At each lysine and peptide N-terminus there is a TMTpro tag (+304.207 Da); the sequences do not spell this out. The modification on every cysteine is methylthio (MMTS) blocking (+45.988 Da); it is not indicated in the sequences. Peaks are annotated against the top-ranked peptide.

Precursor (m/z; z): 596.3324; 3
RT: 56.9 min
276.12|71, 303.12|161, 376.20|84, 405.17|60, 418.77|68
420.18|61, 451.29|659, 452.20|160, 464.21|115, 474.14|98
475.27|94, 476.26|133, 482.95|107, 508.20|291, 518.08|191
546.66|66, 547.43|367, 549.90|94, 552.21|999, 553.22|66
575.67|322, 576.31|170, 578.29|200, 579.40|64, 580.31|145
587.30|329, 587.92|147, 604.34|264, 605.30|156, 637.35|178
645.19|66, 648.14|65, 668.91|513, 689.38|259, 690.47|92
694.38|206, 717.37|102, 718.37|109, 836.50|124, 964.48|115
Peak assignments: b5++ 418.77; b1 420.18; y1 451.29; y1 iso1 452.20; y6++ 476.26; b6++ 482.95; b7++ 547.43; y7++ 549.90; b8++ 575.67; b3 576.31; y2 580.31; b9++ 604.34; y3 637.35; b10++ 668.91; b4 689.38; b4 iso1 690.47; y4 694.38; b5 836.50; b6 964.48
Potential peptides: {"N[+0.9840]GVIFQEGGEK": "99%"}
Mods: deamidation on N1
Molecular formula: C67[13C]14H129N15[15N]4O25
Monoisotopic mass: 1785.9758 Da
Precursor mass error: -0.2 ppm
Bonds covered: 9 of 10
Protein: THO complex subunit 2 (THOC2, Q8NI27)
Residues: 751-761
Protein's organism: Homo sapiens
Observed mass: 1785.975 Da
Order not fixed by the main ion series: G2-V3

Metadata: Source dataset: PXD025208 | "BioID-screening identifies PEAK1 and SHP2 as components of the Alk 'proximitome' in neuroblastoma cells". Source organism: Homo sapiens. Conditions of this sample: strain: neuroblastoma cell line expressing inducible ALK-BirA*; material: cells; extract: streptavidin pull-down of biotinylated proteins. Cleaved with trypsin. Fragmentation was carried out by CID, with Orbitrap Fusion Lumos as the instrument. MS2 resolution: low (0.5 m/z tolerance).